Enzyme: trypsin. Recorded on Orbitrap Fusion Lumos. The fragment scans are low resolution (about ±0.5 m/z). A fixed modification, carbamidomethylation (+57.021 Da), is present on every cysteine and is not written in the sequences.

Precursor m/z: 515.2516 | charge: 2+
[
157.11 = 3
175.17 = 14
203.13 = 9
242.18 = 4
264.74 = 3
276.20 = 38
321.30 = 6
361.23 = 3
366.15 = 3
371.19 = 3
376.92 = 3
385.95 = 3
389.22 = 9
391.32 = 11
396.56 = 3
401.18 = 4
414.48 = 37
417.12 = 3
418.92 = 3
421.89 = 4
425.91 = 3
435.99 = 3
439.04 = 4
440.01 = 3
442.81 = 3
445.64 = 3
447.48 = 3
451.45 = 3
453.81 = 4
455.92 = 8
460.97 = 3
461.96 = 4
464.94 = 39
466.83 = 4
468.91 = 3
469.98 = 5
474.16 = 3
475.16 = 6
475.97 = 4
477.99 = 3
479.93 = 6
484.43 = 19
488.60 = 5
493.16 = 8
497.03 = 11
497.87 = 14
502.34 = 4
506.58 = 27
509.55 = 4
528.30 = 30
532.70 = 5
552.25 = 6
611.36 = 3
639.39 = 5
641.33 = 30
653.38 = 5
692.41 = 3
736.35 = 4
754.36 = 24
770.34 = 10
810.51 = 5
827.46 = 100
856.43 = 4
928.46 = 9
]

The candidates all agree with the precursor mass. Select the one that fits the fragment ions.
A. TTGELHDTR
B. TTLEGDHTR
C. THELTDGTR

A, sequence TTGELHDTR.

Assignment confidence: high
Fragment ions:
- 157.11: y1-H2O
- 175.17: y1 or a2
- 203.13: b2
- 242.18: b3-H2O
- 276.20: y2
- 361.23: a4
- 371.19: b4-H2O
- 389.22: b4
- 391.32: y3
- 414.48: y7 2+
- 464.94: y8 2+
- 502.34: b5
- 506.58: p-H2O 2+
- 528.30: y4
- 611.36: a6
- 639.39: b6
- 641.33: y5
- 736.35: b7-H2O
- 754.36: b7
- 770.34: y6
- 827.46: y7
- 928.46: y8